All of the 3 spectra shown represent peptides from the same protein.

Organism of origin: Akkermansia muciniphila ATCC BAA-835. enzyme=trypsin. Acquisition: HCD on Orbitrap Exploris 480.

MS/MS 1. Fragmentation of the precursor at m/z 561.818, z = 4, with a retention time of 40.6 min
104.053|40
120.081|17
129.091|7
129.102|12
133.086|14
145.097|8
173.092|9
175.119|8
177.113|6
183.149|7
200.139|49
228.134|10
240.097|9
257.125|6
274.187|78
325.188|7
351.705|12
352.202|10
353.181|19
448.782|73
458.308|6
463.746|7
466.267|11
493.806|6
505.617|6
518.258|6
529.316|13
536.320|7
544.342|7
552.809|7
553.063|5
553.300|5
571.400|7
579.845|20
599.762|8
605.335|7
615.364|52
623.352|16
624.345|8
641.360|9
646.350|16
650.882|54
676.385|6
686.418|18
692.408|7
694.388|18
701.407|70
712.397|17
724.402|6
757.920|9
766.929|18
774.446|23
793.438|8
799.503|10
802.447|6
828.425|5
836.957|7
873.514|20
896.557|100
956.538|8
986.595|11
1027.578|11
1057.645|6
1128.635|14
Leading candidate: QQLLASAMTAATALVKKEDVR
Assignment confidence: confident
Ion assignments: immonium M 104.053 | int. TA-CO 145.097 | int. TA 173.092 | y1 175.119 | b2-NH3 240.097 | b2 257.125 | y2 274.187 | b3-H2O 352.202 | b3-NH3 353.181 | b4-NH3 466.267 | y8 2+ 493.806 | y4 518.258 | y9 2+ 529.316 | b5-H2O 536.320 | y10 2+ 579.845 | y11 2+ 615.364 | b6-H2O 623.352 | b6 641.360 | y5 646.350 | y12 2+ 650.882 | y13-H2O 2+ 692.408 | b7-H2O 694.388 | y13 2+ 701.407 | b7 712.397 | y14-H2O 2+ 757.920 | y14 2+ 766.929 | y6 774.446 | y15-H2O 2+ 793.438 | y15 2+ 802.447 | y16-H2O 2+ 836.957 | y7 873.514 | y8 986.595 | y9 1057.645
Likely co-fragmented peptide: NIPLDLGLLR [z=2] - b2 228.134 | b3 325.188 | y4 458.308 | b5 553.300 | y6 686.418 | y7 799.503 | y8 896.557

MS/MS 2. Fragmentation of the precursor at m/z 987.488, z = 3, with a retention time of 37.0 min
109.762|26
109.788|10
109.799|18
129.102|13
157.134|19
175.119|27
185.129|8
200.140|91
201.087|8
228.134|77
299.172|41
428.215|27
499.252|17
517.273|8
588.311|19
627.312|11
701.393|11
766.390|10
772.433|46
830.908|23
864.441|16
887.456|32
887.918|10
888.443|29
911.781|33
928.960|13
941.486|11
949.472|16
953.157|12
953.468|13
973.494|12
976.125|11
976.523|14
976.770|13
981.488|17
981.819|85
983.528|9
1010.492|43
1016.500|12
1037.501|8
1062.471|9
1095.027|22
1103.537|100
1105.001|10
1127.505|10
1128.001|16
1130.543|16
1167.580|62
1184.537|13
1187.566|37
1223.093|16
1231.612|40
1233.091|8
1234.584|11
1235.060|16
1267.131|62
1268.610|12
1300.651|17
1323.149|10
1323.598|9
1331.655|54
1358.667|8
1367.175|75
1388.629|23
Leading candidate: NLAEAQKWYERAAELGNEDALANVER
Assignment confidence: confident
Ion assignments: int. LA-CO 157.134 | y1 175.119 | int. LA 185.129 | a2 200.140 | int. AE 201.087 | b2 228.134 | b3 299.172 | b4 428.215 | b5 499.252 | y4 517.273 | y5 588.311 | b6 627.312 | y6 701.393 | b13 2+ 766.390 | y7 772.433 | b14 2+ 830.908 | y16 2+ 864.441 | y8 887.456 | y24 3+ 911.781 | y17 2+ 928.960 | b8 941.486 | y25 3+ 949.472 | p-H2O 3+ 981.488 | p-NH3 3+ 981.819 | y18 2+ 1010.492 | y9 1016.500 | b18 2+ 1037.501 | b19 2+ 1095.027 | y19 2+ 1103.537 | y10 1130.543 | y20 2+ 1167.580 | y11 1187.566 | y21-NH3 2+ 1223.093 | y21 2+ 1231.612 | y22 2+ 1267.131 | y12 1300.651 | y23-NH3 2+ 1323.149 | y23 2+ 1331.655 | y24-NH3 2+ 1358.667 | y24 2+ 1367.175

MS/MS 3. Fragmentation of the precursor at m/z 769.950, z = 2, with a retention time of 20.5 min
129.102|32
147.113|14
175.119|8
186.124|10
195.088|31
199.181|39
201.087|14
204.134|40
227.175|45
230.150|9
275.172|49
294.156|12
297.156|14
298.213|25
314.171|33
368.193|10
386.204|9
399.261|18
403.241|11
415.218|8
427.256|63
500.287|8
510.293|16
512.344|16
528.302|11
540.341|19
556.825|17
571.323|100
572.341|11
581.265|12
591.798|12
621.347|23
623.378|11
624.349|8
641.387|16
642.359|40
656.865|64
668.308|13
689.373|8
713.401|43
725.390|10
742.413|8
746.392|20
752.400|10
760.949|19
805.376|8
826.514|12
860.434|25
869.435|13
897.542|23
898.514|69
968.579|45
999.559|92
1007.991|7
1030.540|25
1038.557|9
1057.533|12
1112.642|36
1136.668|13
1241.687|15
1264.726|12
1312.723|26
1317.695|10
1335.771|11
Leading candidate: LLAELTKGAAPAQAGK
Assignment confidence: confident
Ion assignments: y1-H2O 129.102 | y1 147.113 | y2-H2O 186.124 | a2 199.181 | int. AE 201.087 | y2 204.134 | b2 227.175 | int. TK 230.150 | y3 275.172 | int. PAQ 297.156 | b3 298.213 | int. LAE 314.171 | int. APAQ 368.193 | y4-NH3 386.204 | a4 399.261 | int. AELT 415.218 | b4 427.256 | y11 2+ 500.287 | a5 512.344 | b5 540.341 | y12 2+ 556.825 | y6 571.323 | y13 2+ 621.347 | b6-H2O 623.378 | b13-NH3 2+ 624.349 | b6 641.387 | y7 642.359 | y14 2+ 656.865 | y8 713.401 | p-H2O 2+ 760.949 | b9 897.542 | y10 898.514 | b10 968.579 | y11 999.559 | y12 1112.642 | b12 1136.668 | y13 1241.687 | b13 1264.726 | y14 1312.723 | b14 1335.771
Likely co-fragmented peptide: GHVNYPHWSTVGLNGGGGGTGKR [z=3] - y1 175.119 | b2 195.088 | b3 294.156 | y8 689.373 | y9 746.392 | b7 805.376 | y10 860.434 | y12 1030.540 | y15 1317.695

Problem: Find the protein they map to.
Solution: Sel1 domain protein repeat-containing protein (Amuc_2163, B2UPU2).

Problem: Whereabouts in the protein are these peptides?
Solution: LLAELTKGAAPAQAGK (258-273), QQLLASAMTAATALVKKEDVR (736-756), NLAEAQKWYERAAELGNEDALANVER (885-910).

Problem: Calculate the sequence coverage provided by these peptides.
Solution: Sequence coverage is 7% (63 of 920 residues).